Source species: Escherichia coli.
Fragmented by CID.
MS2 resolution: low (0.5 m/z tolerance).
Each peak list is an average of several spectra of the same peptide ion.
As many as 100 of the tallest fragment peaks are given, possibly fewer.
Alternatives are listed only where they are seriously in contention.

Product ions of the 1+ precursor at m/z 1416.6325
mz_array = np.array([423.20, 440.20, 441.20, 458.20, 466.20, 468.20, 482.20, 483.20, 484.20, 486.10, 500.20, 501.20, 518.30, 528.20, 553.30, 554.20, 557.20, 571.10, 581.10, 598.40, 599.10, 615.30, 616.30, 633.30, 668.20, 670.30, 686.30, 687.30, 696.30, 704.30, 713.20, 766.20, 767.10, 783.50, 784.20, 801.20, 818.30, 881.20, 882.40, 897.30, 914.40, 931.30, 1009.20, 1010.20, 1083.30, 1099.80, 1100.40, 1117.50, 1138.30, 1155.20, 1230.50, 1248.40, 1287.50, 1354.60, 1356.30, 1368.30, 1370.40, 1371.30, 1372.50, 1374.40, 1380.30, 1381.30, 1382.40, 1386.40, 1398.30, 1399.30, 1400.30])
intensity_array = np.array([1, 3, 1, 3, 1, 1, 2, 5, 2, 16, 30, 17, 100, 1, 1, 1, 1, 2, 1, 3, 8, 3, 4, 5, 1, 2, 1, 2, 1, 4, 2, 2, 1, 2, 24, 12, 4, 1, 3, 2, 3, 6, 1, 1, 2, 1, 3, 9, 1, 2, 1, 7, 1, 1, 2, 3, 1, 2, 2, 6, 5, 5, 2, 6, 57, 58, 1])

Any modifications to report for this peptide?
Yes, cyclisation to pyroglutamate on Q1.

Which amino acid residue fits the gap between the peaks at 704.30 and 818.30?
Measured gap 114.00 versus residue mass 114.04: a match to asparagine (N).

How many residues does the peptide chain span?
Peptide length = 12 residues.

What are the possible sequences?
Q(pyro)GMWLNADQQSR
Est. probability: 99%

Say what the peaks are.
486.10 = b4 | 500.20 = y4-H2O | 518.30 = y4 | 704.30 = y6 | 766.20 = b7-H2O | 767.10 = b7-H2O 13C | 784.20 = b7 | 801.20 = y7-NH3 | 818.30 = y7 | 1117.50 = y9 | 1398.30 = precursor-H2O

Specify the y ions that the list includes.
y4, y6, y7 and y9.

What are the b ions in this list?
b4 and b7.

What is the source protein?
Aerobic glycerol-3-phosphate dehydrogenase (glpD, P13035), residues 473 to 484.